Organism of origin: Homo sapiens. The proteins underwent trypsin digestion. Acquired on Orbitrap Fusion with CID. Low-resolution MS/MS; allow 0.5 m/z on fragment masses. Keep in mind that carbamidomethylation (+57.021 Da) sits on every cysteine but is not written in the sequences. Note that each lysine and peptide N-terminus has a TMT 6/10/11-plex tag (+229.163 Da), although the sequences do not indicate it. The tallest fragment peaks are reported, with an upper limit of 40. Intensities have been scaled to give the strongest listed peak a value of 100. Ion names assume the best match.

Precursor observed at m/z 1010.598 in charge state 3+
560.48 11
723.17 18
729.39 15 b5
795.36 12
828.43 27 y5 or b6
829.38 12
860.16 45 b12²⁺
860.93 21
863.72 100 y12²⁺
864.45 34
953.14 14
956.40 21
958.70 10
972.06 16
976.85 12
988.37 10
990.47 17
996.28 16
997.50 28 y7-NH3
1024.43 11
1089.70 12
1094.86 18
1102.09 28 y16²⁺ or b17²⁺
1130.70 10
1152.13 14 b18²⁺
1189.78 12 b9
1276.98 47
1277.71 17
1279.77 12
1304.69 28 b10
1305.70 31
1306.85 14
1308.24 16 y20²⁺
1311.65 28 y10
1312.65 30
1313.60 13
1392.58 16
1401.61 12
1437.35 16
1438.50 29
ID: SVSLIVFLTDGKPTVGETHTLK [90%]
PTMs: only the fixed ones; Chemical formula: C130[13C]12H236N29[15N]3O39; Calculated monoisotopic mass: 3028.7781 Da; Explained intensity: 40%; Backbone bonds with an ion: 6 of 21; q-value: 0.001; Species: Homo sapiens; Neutral mass: 3028.772 Da; Order taken from the database: S1-V2, S3-I5, V6-T9, G11-K12, P13-T18, H19-K22